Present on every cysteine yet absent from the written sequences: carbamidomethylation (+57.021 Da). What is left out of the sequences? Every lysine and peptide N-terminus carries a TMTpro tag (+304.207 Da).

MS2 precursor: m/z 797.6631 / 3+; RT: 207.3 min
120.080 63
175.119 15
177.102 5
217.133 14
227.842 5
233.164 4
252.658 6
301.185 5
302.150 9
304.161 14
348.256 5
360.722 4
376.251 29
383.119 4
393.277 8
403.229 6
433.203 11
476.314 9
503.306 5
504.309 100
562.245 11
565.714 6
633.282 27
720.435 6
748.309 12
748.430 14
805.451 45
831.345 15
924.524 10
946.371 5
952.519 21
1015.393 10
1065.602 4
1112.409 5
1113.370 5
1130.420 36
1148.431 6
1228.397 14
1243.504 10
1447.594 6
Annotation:
m/z 120.080: imm F
m/z 175.119: y1
m/z 302.150: int. PFG
m/z 304.161: y2
m/z 348.256: a1
m/z 376.251: b1
m/z 433.203: y3
m/z 476.314: a2
m/z 504.309: b2
m/z 562.245: y4
m/z 633.282: y5
m/z 720.435: a4
m/z 748.309: y6
m/z 748.430: b4
m/z 805.451: b5
m/z 831.345: y7-H3PO4
m/z 924.524: a6
m/z 946.371: y8-H3PO4
m/z 952.519: b6
m/z 1065.602: b7
m/z 1113.370: y9-H3PO4
m/z 1228.397: y10-H3PO4
Proposed peptide: AQPFGFIDS[+79.9663]DT[+79.9663]DAEEER
Confidence in the match: very strong
Modifications: phosphorylation on S9 and phosphorylation on T11 | Chemical formula: C90[13C]7H146N22[15N]2O42P2 | Precursor mass error: -0.1 ppm | Matched intensity: 76% | From protein: Mediator of DNA damage checkpoint protein 1 (MDC1, Q14676) | Protein positions: 321-337 | Species: Homo sapiens | Observed mass: 2389.967 Da | Order not shown by the fragments: P3-F4, D8-T11

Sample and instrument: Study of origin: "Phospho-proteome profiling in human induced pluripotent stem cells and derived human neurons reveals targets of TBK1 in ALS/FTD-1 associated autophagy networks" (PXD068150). The sample was sourced from Homo sapiens. The sample: method: TMTpro 18-plex, Orbitrap HCD MS2. Proteins were proteolysed with trypsin. Fragmentation method: HCD.